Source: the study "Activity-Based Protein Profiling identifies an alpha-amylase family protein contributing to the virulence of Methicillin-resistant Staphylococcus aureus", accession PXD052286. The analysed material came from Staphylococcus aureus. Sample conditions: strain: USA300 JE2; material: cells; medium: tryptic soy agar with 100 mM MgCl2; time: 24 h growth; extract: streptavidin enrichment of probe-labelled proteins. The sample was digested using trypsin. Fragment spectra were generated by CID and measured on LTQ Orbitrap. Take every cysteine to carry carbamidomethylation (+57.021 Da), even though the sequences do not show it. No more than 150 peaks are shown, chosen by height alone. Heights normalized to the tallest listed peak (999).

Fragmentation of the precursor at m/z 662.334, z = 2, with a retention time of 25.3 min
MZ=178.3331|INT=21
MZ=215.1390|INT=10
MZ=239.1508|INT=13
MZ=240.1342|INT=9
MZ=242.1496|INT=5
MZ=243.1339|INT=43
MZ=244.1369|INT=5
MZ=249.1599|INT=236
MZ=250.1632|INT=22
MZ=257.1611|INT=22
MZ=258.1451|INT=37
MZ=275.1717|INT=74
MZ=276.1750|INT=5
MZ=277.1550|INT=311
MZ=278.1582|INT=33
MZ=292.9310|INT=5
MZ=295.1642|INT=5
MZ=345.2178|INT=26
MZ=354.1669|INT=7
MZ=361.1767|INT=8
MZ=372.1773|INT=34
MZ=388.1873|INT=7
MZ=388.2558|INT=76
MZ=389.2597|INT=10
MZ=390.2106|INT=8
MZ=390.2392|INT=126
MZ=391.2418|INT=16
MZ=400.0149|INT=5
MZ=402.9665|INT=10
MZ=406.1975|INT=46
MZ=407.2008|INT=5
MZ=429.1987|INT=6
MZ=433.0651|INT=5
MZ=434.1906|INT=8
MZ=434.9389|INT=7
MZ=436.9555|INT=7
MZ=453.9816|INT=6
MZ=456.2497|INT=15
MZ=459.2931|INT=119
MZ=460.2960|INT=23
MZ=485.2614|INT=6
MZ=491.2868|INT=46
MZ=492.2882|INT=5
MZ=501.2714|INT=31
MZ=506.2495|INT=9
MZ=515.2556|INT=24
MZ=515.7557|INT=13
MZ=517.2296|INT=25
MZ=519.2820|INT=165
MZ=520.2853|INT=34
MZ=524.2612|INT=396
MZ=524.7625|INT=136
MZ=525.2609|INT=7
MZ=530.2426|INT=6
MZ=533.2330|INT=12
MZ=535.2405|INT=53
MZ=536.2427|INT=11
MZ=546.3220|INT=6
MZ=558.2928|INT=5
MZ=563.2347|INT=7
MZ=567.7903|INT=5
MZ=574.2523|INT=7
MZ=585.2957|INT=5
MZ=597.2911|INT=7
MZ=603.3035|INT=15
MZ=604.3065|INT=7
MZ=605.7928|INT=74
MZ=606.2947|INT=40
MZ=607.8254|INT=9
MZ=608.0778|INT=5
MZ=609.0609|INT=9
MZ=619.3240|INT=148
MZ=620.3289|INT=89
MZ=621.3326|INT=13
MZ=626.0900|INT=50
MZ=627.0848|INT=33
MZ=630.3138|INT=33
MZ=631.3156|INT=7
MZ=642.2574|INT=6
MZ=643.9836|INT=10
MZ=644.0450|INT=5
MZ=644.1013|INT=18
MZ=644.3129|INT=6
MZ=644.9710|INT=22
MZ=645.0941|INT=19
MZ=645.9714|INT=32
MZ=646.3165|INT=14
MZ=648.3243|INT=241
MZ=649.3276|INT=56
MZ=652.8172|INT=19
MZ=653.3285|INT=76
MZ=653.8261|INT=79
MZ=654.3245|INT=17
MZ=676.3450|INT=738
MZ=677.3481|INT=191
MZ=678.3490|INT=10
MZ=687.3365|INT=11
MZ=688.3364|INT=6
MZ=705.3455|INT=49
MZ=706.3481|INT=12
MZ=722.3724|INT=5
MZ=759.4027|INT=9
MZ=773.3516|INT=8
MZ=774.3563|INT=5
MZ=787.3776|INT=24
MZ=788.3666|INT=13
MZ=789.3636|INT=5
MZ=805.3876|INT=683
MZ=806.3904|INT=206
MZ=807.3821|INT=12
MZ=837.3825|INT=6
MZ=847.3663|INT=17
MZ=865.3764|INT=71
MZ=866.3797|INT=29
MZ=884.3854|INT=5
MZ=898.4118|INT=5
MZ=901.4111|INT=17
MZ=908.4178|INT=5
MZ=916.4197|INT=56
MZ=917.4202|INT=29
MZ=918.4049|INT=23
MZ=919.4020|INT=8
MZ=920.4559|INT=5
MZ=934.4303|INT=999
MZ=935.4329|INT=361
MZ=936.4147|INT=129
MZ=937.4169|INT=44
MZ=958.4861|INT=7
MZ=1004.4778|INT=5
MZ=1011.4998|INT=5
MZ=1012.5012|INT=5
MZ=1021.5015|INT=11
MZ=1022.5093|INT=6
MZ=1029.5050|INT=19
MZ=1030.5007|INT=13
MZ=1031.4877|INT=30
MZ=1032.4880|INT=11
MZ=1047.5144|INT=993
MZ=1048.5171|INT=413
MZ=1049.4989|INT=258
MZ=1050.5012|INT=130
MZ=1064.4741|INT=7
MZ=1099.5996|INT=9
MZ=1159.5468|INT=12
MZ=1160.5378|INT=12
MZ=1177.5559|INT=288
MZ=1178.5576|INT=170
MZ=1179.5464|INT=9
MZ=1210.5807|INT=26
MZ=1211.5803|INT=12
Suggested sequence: LYIEEGCAIQK (prob. 99%)
PTMs: only the fixed ones
Calculated mass: 1322.6540 Da
Intensity explained: 93%
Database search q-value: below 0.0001
Protein's organism: Staphylococcus aureus
What each peak is:
mz,ion
215.1390,int. IE-CO
242.1496,int. IQ
243.1339,int. IE
244.1369,int. IE iso1
249.1599,a2
250.1632,a2 iso1
257.1611,y2-H2O
258.1451,y2-NH3
275.1717,y2
276.1750,y2 iso1
277.1550,b2
278.1582,b2 iso1
354.1669,int. IEE-H2O
372.1773,int. IEE
388.1873,int. YIE-H2O
388.2558,y3
389.2597,y3 iso1
390.2392,b3
391.2418,b3 iso1
406.1975,int. YIE
407.2008,int. YIE iso1
429.1987,int. IEEG
459.2931,y4
460.2960,y4 iso1
491.2868,a4
492.2882,a4 iso1
501.2714,b4-H2O
515.2556,y9-H2O++
515.7557,y9-H2O++ iso1
519.2820,b4
520.2853,b4 iso1
524.2612,y9++
524.7625,y9++ iso1
525.2609,y9++ iso2
535.2405,int. YIEE
536.2427,int. YIEE iso1
605.7928,y10++
606.2947,y10++ iso1
619.3240,y5
620.3289,a5
621.3326,a5 iso1
630.3138,b5-H2O
631.3156,b5-H2O iso1
648.3243,b5
649.3276,b5 iso1
653.3285,precursor-H2O++
653.8261,precursor-NH3++
654.3245,precursor-NH3++ iso1
676.3450,y6
677.3481,a6
678.3490,a6 iso1
687.3365,b6-H2O
688.3364,b6-H2O iso1
705.3455,b6
706.3481,b6 iso1
787.3776,y7-H2O
788.3666,y7-NH3
789.3636,y7-NH3 iso1
805.3876,y7
806.3904,y7 iso1
837.3825,a7
847.3663,b7-H2O
865.3764,b7
866.3797,b7 iso1
908.4178,a8
916.4197,y8-H2O
917.4202,y8-H2O iso1
918.4049,b8-H2O
919.4020,b8-H2O iso1
934.4303,y8
935.4329,y8 iso1
936.4147,b8
937.4169,b8 iso1
1021.5015,a9
1022.5093,a9 iso1
1029.5050,y9-H2O
1030.5007,y9-H2O iso1
1031.4877,b9-H2O
1032.4880,b9-H2O iso1
1047.5144,y9
1048.5171,y9 iso1
1049.4989,b9
1050.5012,b9 iso1
1159.5468,b10-H2O
1177.5559,b10
1178.5576,b10 iso1
1210.5807,y10
1211.5803,y10 iso1